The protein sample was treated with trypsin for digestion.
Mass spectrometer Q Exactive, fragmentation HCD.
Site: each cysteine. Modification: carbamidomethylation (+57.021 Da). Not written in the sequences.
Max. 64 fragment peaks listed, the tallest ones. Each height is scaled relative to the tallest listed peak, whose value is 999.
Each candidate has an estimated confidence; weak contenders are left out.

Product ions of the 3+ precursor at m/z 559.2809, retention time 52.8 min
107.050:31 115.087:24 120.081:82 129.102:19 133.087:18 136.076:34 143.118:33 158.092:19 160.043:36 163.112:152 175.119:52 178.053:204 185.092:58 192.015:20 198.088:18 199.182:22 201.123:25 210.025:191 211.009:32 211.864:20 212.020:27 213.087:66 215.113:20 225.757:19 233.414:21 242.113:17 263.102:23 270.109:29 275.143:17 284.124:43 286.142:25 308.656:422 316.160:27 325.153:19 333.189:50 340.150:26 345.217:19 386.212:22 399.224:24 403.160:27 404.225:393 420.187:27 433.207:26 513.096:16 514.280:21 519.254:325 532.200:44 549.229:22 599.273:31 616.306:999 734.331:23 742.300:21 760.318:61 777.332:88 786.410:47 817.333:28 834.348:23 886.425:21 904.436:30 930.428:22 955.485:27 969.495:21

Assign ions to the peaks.
175.119 (y(1)), 333.189 (y(3)), 404.225 (y(4)), 519.254 (y(5)), 616.306 (y(6)), 308.656 (y(6)++), 786.410 (y(8)), 263.102 (b(2)), 420.187 (b(3)), 549.229 (b(4)), 158.092 (y(1)-NH3), 215.113 (y(2)-NH3), 316.160 (y(3)-NH3), 386.212 (y(4)-H2O), 599.273 (y(6)-NH3), 403.160 (b(3)-NH3), 532.200 (b(4)-NH3), 760.318 (b(6)-NH3), 930.428 (b(8)-NH3), 185.092 (internal PD-CO), 213.087 (internal PD), 284.124 (internal PDA), 286.142 (internal DIG), 399.224 (internal IDIG), 120.081 (imm F)

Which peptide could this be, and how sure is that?
FDR(cit)EIDIGIPDATGR (good, 90%)

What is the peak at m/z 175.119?
What appears at m/z 175.119 is y(1), namely the last residue (R), charge 1+.